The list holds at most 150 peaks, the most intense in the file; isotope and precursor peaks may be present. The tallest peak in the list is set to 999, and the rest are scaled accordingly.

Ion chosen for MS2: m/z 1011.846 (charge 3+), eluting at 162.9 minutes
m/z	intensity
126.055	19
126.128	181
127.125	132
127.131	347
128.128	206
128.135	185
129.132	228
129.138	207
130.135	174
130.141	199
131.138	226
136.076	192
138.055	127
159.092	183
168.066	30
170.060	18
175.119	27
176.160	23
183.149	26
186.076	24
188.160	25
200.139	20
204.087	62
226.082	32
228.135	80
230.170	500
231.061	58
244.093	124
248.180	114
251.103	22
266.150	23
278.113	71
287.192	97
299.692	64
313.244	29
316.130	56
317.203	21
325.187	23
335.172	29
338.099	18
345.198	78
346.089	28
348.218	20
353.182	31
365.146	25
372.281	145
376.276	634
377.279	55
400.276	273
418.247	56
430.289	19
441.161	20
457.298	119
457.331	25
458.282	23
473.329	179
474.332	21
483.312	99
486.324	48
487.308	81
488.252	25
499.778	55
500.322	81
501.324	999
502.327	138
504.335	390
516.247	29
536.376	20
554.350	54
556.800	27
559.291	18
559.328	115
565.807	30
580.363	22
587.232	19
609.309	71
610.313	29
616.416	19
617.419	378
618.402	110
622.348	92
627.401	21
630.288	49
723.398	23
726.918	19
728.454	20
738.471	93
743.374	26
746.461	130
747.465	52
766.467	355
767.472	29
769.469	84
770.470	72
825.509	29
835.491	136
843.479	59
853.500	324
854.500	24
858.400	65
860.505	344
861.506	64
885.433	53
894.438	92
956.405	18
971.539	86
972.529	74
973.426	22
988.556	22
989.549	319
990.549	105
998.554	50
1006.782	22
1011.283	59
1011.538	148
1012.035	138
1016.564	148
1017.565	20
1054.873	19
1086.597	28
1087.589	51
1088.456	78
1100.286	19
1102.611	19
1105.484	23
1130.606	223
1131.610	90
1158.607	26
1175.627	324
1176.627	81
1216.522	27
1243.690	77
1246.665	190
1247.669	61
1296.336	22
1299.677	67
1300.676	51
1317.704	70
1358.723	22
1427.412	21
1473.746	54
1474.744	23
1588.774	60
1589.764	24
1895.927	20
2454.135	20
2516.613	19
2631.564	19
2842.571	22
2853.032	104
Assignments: [(126.13, "reporter ion"), (127.13, "reporter ion"), (127.13, "reporter ion"), (128.13, "reporter ion"), (128.14, "reporter ion"), (129.13, "reporter ion"), (129.14, "reporter ion"), (130.14, "reporter ion"), (130.14, "reporter ion"), (131.14, "reporter ion"), (136.08, "imm. Y"), (159.09, "imm. W"), (200.14, "int NL-28"), (228.14, "int NL"), (230.17, "intact tag"), (231.06, "int DD"), (244.09, "int DQ"), (251.10, "int SY"), (266.15, "int PPA"), (278.11, "int YN"), (287.19, "b1"), (316.13, "int WE"), (346.09, "int DDD"), (353.18, "int PPAS"), (365.15, "int SYN"), (372.28, "a2"), (376.28, "y1"), (377.28, "y1 M+1"), (400.28, "b2"), (473.33, "a3"), (474.33, "a3 M+1"), (483.31, "b3-18"), (486.32, "y2-18"), (487.31, "y2-17"), (501.32, "b3"), (502.33, "b3 M+1"), (504.34, "y2"), (516.25, "int PPASY"), (580.36, "b4-18"), (617.42, "y3"), (630.29, "int PPASYN"), (728.45, "y4-18"), (738.47, "a6"), (746.46, "y4"), (747.47, "y4 M+1"), (766.47, "b6"), (767.47, "b6 M+1"), (825.51, "a7"), (835.49, "b7-18"), (843.48, "y5-17"), (853.50, "b7"), (854.50, "b7 M+1"), (860.51, "y5"), (861.51, "y5 M+1"), (971.54, "y6-18"), (972.53, "y6-17"), (989.55, "y6"), (990.55, "y6 M+1"), (998.55, "b8-18"), (1016.56, "b8"), (1017.57, "b8 M+1"), (1102.61, "a9"), (1130.61, "b9"), (1131.61, "b9 M+1"), (1158.61, "y7-17"), (1175.63, "y7"), (1176.63, "y7 M+1"), (1243.69, "b10"), (1246.67, "y8"), (1247.67, "y8 M+1"), (1317.70, "y9"), (1358.72, "b11"), (1473.75, "b12"), (1474.74, "b12 M+1"), (1588.77, "b13"), (1589.76, "b13 M+1")]
What it could be:
* (+229.16)-GLTPPASYNLDDDQAAWENELQK(+229.16)	0.99
Modifications: a TMT 6/10/11-plex tag on the N-terminus and a TMT 6/10/11-plex tag on K23
Calculated mass: 3032.5133 Da
Matched intensity: 77%
Backbone bonds with an ion: 20 of 22
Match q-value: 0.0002
Protein match: ELKS/Rab6-interacting/CAST family member 1 (ERC1, Q8IUD2)
Species: Homo sapiens
Neutral mass: 3032.516 Da
Order not shown by the fragments: P4-A6

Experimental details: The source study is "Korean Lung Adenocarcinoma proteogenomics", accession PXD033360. The sample was prepared from Homo sapiens. Conditions of this sample: material: lung tissue; clinical group: never-smoker lung adenocarcinoma without EGFR or ALK alteration; extract: tryptic peptides, high-pH reversed-phase fraction, global proteome; fraction: 4. Proteins were digested with trypsin. MS instrument: Q Exactive | fragmentation: HCD.